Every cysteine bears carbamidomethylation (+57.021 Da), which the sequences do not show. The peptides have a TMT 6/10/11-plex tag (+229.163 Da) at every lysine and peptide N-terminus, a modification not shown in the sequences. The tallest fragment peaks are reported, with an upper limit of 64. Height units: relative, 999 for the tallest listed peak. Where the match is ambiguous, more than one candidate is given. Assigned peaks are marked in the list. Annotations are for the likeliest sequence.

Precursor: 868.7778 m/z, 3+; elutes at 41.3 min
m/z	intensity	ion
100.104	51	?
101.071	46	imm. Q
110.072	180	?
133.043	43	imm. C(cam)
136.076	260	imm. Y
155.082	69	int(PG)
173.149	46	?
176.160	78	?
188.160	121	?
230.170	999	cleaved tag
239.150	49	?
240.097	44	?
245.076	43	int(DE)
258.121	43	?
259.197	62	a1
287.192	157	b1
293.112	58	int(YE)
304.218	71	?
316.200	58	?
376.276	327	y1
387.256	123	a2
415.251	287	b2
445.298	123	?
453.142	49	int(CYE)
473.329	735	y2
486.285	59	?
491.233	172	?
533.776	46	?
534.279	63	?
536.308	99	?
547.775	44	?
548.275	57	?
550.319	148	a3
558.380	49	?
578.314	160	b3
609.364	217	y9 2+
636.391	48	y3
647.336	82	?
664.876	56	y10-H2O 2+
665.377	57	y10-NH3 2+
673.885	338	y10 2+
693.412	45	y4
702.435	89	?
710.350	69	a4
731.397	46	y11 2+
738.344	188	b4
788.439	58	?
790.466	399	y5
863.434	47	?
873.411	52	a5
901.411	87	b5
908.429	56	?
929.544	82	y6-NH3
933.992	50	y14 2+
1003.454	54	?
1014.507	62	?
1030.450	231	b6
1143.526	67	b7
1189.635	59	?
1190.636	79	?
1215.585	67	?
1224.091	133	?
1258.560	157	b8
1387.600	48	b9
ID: GQYCYELDETAVRPGYPK
Match probability: 0.99
Elemental formula: C111[13C]8H180N26[15N]2O35S; Monoisotopic mass: 2603.3096 Da; Intensity explained: 72%; Bond coverage: 14 of 17; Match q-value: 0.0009; Species: Mus musculus; Precursor neutral mass: 2603.312 Da

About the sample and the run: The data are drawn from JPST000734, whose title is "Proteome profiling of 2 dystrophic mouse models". The analysed material came from Mus musculus. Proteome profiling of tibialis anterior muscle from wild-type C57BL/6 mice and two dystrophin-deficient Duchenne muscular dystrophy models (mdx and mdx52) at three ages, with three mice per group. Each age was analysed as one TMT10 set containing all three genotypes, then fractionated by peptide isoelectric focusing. Recorded for this sample: strain: C57BL/6 background; material: tibialis anterior muscle; health: mixed: healthy and Duchenne muscular dystrophy models; multiplexed genotypes: wild type, mdx, mdx52 (3 mice each); fraction: IEF fraction 66. The proteins underwent trypsin digestion. Acquisition details: instrument Q Exactive, fragmentation HCD.